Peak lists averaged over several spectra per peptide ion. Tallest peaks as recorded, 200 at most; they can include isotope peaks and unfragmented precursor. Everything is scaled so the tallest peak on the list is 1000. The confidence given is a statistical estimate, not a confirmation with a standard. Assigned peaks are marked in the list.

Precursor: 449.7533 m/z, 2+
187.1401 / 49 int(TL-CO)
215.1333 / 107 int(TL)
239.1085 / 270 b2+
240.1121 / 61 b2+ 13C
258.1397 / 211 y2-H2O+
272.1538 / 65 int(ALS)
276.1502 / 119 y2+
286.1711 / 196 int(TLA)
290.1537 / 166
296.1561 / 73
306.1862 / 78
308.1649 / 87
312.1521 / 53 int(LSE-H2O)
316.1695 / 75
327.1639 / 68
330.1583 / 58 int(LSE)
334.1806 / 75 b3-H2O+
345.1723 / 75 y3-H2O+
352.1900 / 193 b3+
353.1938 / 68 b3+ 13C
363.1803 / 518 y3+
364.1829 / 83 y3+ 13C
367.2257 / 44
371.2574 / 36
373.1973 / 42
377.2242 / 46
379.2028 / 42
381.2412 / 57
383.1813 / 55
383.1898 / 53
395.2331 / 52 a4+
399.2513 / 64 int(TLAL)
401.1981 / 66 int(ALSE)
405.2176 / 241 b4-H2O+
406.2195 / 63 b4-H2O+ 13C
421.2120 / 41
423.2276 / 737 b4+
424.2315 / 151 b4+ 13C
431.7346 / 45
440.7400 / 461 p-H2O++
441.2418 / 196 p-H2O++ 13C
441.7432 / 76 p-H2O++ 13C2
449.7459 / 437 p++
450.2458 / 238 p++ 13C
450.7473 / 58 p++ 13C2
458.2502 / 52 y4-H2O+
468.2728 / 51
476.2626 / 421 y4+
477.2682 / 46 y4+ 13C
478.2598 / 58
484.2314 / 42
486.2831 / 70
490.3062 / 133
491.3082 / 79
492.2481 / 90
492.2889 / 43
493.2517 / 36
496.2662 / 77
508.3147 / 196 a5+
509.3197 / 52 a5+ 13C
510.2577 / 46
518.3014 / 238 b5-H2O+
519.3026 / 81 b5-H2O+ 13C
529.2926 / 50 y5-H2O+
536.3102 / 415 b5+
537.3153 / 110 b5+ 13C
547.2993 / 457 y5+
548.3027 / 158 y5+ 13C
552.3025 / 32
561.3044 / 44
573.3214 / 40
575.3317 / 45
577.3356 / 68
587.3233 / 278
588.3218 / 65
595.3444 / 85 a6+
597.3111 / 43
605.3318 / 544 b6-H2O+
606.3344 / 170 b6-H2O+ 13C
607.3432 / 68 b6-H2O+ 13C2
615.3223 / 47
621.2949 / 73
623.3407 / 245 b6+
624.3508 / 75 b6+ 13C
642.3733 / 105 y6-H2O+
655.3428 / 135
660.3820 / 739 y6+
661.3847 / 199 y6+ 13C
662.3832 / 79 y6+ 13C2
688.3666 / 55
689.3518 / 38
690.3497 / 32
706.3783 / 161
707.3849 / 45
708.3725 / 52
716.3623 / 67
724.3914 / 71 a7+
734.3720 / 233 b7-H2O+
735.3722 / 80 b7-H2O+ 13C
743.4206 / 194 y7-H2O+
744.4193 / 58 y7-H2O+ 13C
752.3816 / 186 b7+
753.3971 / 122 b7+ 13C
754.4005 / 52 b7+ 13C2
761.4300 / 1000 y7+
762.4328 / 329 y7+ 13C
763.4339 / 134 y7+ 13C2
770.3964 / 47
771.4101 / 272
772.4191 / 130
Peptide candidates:
1. HTLALSEK [0.99]
PTMs: none
Formula: C39H67N11O13
Intensity explained: 78%
Backbone bonds with an ion: 7 of 7
Order not shown by the fragments: none

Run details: Species: Zea mays. Fragmented by CID.